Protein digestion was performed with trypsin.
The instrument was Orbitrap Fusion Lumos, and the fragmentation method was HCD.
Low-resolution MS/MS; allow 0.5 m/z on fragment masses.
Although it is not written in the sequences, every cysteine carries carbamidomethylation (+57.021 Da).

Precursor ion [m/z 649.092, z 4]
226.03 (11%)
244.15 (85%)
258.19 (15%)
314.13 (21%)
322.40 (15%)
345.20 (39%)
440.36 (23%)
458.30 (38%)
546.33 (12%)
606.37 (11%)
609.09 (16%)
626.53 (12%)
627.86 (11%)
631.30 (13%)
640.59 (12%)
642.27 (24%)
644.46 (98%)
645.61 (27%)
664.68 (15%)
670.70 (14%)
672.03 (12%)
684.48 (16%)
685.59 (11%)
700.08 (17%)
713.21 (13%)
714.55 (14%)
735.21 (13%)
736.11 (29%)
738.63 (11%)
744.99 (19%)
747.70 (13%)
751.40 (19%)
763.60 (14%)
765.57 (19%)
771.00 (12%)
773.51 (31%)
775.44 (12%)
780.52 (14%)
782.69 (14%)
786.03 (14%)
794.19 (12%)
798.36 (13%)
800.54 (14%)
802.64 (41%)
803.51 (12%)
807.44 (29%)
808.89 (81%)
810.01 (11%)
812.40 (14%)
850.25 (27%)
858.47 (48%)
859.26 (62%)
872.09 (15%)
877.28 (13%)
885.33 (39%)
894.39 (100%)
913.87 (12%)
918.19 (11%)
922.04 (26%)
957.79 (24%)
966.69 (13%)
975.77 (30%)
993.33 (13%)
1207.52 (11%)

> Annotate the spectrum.
y2 (244.15); y3 (345.20); y4 (458.30); y5 (644.46); y6 (807.44); y10 (1207.52); y13^2 (780.52); y16^2 (922.04); y17^2 (957.79); y21^3 (808.89); b3 (258.19); b7 (751.40); b16^2 (858.47); b17^2 (894.39); b18^2 (975.77); b18-H2O^2 (966.69); y5 isotope (645.61)

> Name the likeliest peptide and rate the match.
GLSMYKAGLINHTTLDAYWLTPK - 99%

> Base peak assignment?
m/z 894.39: b17^2, the first 17 residues (GLSMYKAGLINHTTLDA), charge 2+.

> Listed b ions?
b3, b7, b16, b17 and b18.

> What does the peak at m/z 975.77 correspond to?
The peak at m/z 975.77 comes from b18^2, that is, the first 18 residues (GLSMYKAGLINHTTLDAY), charge 2+.